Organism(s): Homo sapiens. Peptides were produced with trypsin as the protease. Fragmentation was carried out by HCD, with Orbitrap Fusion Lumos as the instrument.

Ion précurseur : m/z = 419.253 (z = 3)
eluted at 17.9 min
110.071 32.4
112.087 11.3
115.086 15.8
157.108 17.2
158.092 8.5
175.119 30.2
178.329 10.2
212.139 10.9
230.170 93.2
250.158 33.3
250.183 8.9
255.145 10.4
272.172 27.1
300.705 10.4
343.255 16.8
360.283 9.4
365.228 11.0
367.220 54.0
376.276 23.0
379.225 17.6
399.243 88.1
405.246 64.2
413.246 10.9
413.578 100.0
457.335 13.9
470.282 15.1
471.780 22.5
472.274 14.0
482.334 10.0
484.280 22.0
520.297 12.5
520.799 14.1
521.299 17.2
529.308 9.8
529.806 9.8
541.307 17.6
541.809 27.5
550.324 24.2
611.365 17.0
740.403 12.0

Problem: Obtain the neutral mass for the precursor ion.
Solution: Result 1254.737 Da; calc: (m/z − 1.00728) × 3.

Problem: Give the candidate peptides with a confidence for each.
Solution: [TMT6plex]-LREEARPR 0.99

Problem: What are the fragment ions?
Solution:
m/z 112.087: imm(R-NH3)
m/z 157.108: y1-H2O
m/z 158.092: y1-NH3
m/z 175.119: y1
m/z 230.170: intact tag
m/z 250.158: y4^2+
m/z 250.183: b2^2+
m/z 255.145: y2-NH3
m/z 272.172: y2
m/z 343.255: b1
m/z 379.225: b4^2+
m/z 413.246: precursor-H2O^3+
m/z 413.578: precursor-NH3^3+
m/z 482.334: b2-NH3
m/z 484.280: b6-NH3^2+
m/z 611.365: b3-NH3